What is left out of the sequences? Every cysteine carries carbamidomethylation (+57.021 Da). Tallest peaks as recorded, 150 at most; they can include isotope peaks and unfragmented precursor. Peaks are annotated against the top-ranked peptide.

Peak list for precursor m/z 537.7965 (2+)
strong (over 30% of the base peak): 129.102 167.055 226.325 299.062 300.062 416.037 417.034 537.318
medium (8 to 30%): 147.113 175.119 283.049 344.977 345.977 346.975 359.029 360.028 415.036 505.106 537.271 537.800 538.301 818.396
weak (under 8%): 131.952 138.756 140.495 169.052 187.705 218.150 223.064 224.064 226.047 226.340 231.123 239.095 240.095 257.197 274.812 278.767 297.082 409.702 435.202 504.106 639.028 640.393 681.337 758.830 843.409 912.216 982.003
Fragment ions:
- 129.102: y1-H2O
- 818.396: y6
- 147.113: y1
- 537.800: parent++
- 681.337: y5
- 409.702: y6++
- 435.202: y3
- 257.197: b2
- 640.393: b5
Top candidate: KKHFVCQK (probable)
Modifications: only the fixed ones | Molecular formula: C48H79N15O11S | Precursor error: -1.8 ppm | Intensity explained: 18% | Bonds covered: 4 of 7 | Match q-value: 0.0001 | From protein: Phosphatidylinositol 5-phosphate 4-kinase type-2 beta (Pip4k2b, O88377) | Species: Rattus norvegicus | Residues whose order the peaks leave open: F4-V5, C6-Q7

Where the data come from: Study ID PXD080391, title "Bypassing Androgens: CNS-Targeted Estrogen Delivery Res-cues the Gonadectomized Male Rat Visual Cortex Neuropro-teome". Sample: Rattus norvegicus. Experimental condition: strain: Brown Norway; material: visual cortex. Digest: trypsin. MS instrument: Orbitrap Exploris 480.